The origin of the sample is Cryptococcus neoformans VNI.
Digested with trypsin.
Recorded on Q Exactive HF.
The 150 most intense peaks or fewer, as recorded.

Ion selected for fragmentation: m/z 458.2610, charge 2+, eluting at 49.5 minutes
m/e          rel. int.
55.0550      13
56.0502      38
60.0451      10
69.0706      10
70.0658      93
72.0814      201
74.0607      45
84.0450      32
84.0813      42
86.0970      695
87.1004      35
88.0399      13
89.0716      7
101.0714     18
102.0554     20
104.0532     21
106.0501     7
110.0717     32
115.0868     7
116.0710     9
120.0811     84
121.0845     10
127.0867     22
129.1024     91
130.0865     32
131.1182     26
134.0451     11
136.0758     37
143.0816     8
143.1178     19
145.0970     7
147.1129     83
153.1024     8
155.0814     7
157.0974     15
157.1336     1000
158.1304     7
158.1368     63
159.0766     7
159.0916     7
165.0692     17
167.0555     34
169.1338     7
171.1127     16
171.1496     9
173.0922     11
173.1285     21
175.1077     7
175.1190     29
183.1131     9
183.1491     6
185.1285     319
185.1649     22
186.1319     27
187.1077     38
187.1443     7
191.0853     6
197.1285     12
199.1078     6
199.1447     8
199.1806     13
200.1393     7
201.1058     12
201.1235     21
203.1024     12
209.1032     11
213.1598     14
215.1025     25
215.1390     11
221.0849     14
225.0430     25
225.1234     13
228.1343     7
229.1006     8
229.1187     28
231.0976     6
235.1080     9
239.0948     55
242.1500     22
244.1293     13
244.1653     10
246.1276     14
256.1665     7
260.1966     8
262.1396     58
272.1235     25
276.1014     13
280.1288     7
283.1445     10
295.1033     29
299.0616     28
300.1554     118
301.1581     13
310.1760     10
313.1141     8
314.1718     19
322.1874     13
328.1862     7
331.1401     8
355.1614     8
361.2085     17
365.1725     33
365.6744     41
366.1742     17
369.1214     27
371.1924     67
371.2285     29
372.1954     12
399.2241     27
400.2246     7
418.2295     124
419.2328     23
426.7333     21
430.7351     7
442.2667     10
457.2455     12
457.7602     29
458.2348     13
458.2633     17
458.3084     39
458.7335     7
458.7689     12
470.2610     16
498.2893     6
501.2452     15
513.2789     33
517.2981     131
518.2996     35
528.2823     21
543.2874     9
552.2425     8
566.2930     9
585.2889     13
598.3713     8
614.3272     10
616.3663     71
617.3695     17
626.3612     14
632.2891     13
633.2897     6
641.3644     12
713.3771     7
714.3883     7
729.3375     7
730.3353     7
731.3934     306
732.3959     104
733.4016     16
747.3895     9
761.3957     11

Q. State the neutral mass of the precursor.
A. 914.507 Da [(m/z − 1.00728) × 2].

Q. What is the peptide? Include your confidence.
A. AIDVVGVDK
Confidence in the match: firm, 99%

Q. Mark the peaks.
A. {"147.1129": "y1 +K", "262.1396": "y2 +D", "361.2085": "y3 +V", "418.2295": "y4 +G", "517.2981": "y5 +V", "616.3663": "y6 +V", "731.3934": "y7 +D", "185.1285": "b2 +AI", "300.1554": "b3 +D", "399.2241": "b4 +V", "498.2893": "b5 +V", "129.1024": "y1-H2O", "130.0865": "y1-NH3", "244.1293": "y2-H2O", "201.1058": "y4-NH3^2", "713.3771": "y7-H2O", "157.1336": "a2", "371.2285": "a4", "458.2633": "precursor^2", "157.0974": "int. VG", "171.1496": "int. VV-CO", "187.1077": "int. DV-CO", "199.1447": "int. VV", "201.1235": "int. ID-CO", "215.1025": "int. DV", "229.1187": "int. ID", "256.1665": "int. VVG", "272.1235": "int. GVD", "314.1718": "int. DVV", "328.1862": "int. IDV", "371.1924": "int. DVVG", "72.0814": "Imm-V", "84.0813": "Imm-K-NH3", "86.0970": "Imm-L/I", "88.0399": "Imm-D", "87.1004": "Imm-L/I iso1", "158.1368": "a2 iso1", "186.1319": "b2 iso1", "301.1581": "b3 iso1", "372.1954": "int. DVVG iso1", "400.2246": "b4 iso1", "419.2328": "y4 iso1", "458.7689": "precursor^2 iso1", "518.2996": "y5 iso1", "617.3695": "y6 iso1", "732.3959": "y7 iso1", "733.4016": "y7 iso2"}

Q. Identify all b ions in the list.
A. b2, b3, b4 and b5.

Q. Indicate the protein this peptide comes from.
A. Solute carrier family 25 (Mitochondrial phosphate transporter), member 3 (CNAG_06377, J9W358), residues 159 to 167.